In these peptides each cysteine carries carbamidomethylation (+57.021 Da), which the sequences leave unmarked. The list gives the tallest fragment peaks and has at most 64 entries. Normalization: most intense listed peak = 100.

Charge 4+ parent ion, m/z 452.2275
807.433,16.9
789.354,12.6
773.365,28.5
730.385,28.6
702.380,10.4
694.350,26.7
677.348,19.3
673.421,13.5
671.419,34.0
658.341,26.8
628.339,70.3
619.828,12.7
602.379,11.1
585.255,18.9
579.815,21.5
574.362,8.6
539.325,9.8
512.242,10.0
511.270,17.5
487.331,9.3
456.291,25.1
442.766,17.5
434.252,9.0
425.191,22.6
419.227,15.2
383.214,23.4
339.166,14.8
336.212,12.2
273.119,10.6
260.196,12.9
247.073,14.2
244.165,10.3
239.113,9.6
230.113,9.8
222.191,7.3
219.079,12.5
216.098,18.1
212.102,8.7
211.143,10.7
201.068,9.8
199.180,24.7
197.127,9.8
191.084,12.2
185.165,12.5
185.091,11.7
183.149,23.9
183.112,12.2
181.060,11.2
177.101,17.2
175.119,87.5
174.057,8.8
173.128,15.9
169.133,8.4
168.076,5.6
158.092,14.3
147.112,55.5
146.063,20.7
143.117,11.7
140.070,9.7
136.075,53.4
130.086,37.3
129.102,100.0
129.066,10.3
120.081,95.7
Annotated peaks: imm F 120.081 | y1-NH3 158.092 | y1 175.119 | a2 191.084 | b2-H2O 201.068 | b2 219.079 | internal SQG 273.119 | y6^2+ 336.212 | y11^3+ 419.227 | y4 487.331 | y5 574.362 | y10^2+ 579.815 | y11-NH3^2+ 619.828 | y11^2+ 628.339 | y6 671.419 | y13^2+ 730.385
Assignment: MSQGFPSERDPSALKR, secure, 99%
PTMs: none
Elemental formula: C76H124N24O25S
Calculated monoisotopic mass: 1804.8890 Da
Precursor mass error: -4.5 ppm
Bonds covered: 8 of 15
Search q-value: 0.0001
Source protein: Eukaryotic translation initiation factor 4 gamma 3 (Eif4g3, Q80XI3)
Location: 543-558
Neutral mass: 1804.881 Da
Residues the ladder does not order: M1-S2, G4-F5, S7-D10, A13-K15

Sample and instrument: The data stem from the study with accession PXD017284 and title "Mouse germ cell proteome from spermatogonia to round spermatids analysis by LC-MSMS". This one is from Mus musculus. Lysis in urea/thiourea/SDS buffer, DTT reduction, IAM alkylation, trypsin digestion; high-pH reversed-phase fractionation into five fractions; Ultimate 3000 nanoLC with Q Exactive HF data-dependent MS/MS. Conditions of this sample: material: male germ cells; fraction: fraction 3. Peptides were generated by digestion with trypsin. How were the spectra acquired? On Q Exactive HF, using HCD.